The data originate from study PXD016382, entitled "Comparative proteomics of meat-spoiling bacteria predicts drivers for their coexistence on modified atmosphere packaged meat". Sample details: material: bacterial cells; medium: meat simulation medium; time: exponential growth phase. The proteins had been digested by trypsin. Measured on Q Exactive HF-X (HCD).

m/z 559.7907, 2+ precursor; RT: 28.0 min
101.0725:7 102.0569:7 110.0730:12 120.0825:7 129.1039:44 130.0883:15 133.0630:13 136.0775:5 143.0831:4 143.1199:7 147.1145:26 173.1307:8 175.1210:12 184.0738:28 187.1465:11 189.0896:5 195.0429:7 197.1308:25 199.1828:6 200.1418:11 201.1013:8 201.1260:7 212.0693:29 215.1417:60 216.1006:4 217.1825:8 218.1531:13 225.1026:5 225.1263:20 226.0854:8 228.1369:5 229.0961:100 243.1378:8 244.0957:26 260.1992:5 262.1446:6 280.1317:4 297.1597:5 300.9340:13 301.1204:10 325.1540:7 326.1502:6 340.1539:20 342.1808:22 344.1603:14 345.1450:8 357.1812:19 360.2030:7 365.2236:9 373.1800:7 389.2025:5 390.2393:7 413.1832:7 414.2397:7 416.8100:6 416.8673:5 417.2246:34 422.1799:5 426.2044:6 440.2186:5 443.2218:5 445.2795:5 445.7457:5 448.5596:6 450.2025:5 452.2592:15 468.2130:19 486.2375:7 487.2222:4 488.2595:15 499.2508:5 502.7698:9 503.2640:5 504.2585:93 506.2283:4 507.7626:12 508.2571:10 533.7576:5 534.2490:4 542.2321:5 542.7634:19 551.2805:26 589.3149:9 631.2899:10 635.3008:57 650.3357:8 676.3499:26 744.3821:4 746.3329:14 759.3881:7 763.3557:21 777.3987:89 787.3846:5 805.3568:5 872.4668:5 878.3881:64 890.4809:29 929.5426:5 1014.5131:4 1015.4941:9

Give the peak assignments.
147.1145 is y(1) +K | 218.1531 is y(2) +A | 365.2236 is y(3) +F | 452.2592 is y(4) +S | 589.3149 is y(5) +H | 676.3499 is y(6) +S | 777.3987 is y(7) +T | 389.2025 is y(7)++ | 890.4809 is y(8) +I | 445.7457 is y(8)++ | 502.7698 is y(9)++ +N | 229.0961 is b(2) +NN | 342.1808 is b(3) +I | 129.1039 is y(1)-H2O | 130.0883 is y(1)-NH3 | 200.1418 is y(2)-H2O | 201.1260 is y(2)-NH3 | 759.3881 is y(7)-H2O | 872.4668 is y(8)-H2O | 212.0693 is b(2)-NH3 | 325.1540 is b(3)-NH3 | 426.2044 is b(4)-NH3 | 201.1013 is a(2) | 551.2805 is parent-NH3++ | 326.1502 is internal TSH | 413.1832 is internal TSHS | 110.0730 is Imm-H | 120.0825 is Imm-F

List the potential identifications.
NNITSHSFAK
Est. probability: 99%

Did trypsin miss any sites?
Zero missed sites.